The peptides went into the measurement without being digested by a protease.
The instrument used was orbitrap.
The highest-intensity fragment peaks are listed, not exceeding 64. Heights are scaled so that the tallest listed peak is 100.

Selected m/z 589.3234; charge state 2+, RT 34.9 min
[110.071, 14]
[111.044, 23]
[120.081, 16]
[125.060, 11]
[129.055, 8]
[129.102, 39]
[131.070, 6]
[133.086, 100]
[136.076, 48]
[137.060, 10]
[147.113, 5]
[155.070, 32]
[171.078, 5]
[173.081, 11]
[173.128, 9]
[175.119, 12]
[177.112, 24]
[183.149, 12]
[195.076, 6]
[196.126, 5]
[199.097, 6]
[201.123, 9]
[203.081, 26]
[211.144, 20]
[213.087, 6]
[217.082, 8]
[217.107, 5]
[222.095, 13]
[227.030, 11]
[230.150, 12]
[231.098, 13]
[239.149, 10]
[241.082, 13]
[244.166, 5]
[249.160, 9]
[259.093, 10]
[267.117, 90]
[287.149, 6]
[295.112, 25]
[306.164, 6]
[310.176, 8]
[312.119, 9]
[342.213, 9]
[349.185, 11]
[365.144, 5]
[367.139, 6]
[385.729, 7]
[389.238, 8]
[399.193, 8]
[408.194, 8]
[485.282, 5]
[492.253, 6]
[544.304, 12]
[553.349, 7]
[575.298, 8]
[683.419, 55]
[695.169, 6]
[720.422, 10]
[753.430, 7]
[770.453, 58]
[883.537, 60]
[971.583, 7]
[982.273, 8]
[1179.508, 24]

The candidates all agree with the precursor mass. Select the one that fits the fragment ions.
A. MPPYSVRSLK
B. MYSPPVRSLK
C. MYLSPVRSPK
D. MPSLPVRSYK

The answer is C. The matched b and y ions number 1 for A, 3 for B, 9 for C and 2 for D.

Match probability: 0.99
Fragment matches:
  129.102 y(1)-H2O
  136.076 Y immonium
  147.113 y(1)
  244.166 y(2)
  267.117 a(2)
  295.112 b(2)
  342.213 y(6)^2+
  385.729 y(7)^2+
  408.194 b(3)
  683.419 y(6)
  753.430 y(7)-NH3
  770.453 y(7)
  883.537 y(8)